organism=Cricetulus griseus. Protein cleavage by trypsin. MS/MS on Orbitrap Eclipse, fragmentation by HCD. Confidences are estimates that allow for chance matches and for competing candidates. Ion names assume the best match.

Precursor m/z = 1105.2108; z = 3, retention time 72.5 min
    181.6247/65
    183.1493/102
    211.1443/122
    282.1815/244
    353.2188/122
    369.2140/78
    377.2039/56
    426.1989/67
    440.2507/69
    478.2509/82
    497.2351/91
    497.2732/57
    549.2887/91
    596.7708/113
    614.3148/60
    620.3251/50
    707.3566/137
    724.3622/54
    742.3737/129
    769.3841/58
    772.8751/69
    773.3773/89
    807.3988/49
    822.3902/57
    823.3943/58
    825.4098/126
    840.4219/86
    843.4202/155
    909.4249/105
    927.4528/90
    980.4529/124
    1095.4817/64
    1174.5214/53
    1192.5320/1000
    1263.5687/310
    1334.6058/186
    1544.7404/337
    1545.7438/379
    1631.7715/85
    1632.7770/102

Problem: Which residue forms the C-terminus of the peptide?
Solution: Lysine, K.

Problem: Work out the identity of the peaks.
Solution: internal PL-CO = 183.15, internal PL = 211.14, b3-H2O = 282.18, internal PLAA = 353.22, internal PSAL = 369.21, y3 = 377.20, y4 = 478.25, internal PSALQ = 497.27, y5 = 549.29, y12 2+ = 596.77, b7 = 614.31, y6 = 620.33, y7 = 707.36, b8 = 742.37, y16 2+ = 772.88, y16 2+ isotope = 773.38, y8 = 822.39, y8 isotope = 823.39, b9-H2O = 825.41, b9 = 843.42, y9 = 909.42, y10 = 980.45, y11 = 1095.48, y12-H2O = 1174.52, y12 = 1192.53, y13 = 1263.57, y14 = 1334.61, y16 = 1544.74, y16 isotope = 1545.74, y17 = 1631.77, y17 isotope = 1632.78

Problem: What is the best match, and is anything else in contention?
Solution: VSLGDAAQTPSALQGSQASPLAAPDASDSAATTEK, near certain

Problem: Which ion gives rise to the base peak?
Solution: The identity of the m/z 1192.5320 peak is y12: the last 12 residues (PDASDSAATTEK), charge 1+.